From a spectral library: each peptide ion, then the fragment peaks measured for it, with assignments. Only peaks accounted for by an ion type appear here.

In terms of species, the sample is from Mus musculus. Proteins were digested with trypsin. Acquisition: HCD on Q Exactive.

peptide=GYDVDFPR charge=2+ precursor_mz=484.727
112.0870|1 <R-NH3 immonium>,
120.0810|8 <F immonium>,
136.0757|53 <Y immonium>,
158.0924|2 <y1-NH3>,
175.1197|13 <y1>,
187.1076|11 <int. DV-CO>,
193.0972|100 <a2>,
215.1024|3 <int. DV>,
221.0919|19 <b2>,
255.1450|13 <y2-NH3>,
272.1717|11 <y2>,
279.0976|5 <int. YD>,
330.1294|4 <int. DVD>,
336.1185|18 <b3>,
402.2148|2 <y3-NH3>,
419.2397|40 <y3>,
475.7231|2 <precursor-H2O^2>,
517.2378|1 <y4-NH3>,
534.2670|25 <y4>,
633.3350|21 <y5>,
730.3467|2 <y6-H2O>,
731.3393|2 <y6-NH3>,
748.3611|43 <y6>
Confidence: secure, 99%